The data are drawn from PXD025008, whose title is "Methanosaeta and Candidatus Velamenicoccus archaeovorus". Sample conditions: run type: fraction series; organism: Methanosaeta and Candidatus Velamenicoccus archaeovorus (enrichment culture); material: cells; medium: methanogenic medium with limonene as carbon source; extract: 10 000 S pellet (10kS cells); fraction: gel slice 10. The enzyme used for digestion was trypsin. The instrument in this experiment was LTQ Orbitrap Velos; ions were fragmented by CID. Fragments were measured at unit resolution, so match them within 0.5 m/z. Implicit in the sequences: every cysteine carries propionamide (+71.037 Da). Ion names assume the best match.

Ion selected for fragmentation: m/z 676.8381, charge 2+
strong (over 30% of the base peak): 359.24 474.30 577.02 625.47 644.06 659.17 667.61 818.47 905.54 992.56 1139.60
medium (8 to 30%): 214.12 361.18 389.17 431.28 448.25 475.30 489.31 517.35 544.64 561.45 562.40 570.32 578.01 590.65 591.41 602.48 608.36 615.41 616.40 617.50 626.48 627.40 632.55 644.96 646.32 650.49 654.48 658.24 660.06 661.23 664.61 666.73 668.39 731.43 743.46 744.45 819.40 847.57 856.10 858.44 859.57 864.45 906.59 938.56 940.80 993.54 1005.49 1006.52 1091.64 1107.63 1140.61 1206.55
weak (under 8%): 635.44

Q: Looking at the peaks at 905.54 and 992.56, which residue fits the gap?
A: The residue matching the gap of 87.02 is serine (S), residue mass 87.03.

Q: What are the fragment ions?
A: b2 (214.12); b3 (361.18); b4-NH3 (431.28); b4 (448.25); y4 (489.31); b5-H2O (517.35); y10++ (570.32); y5 (602.48); y11++ (627.40); prec-H2O++ (667.61); y6 (731.43); y7 (818.47); y7 isotope (819.40); b8 (864.45); y8 (905.54); y8 isotope (906.59); y9 (992.56); y9 isotope (993.54); b10 (1107.63); y10 (1139.60); y10 isotope (1140.61); b11 (1206.55)

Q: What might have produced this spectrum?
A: VNFSSSELNEVK
How sure: 99%

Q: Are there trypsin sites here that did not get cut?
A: Zero.

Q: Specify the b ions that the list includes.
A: b2, b3, b4, b8, b10 and b11.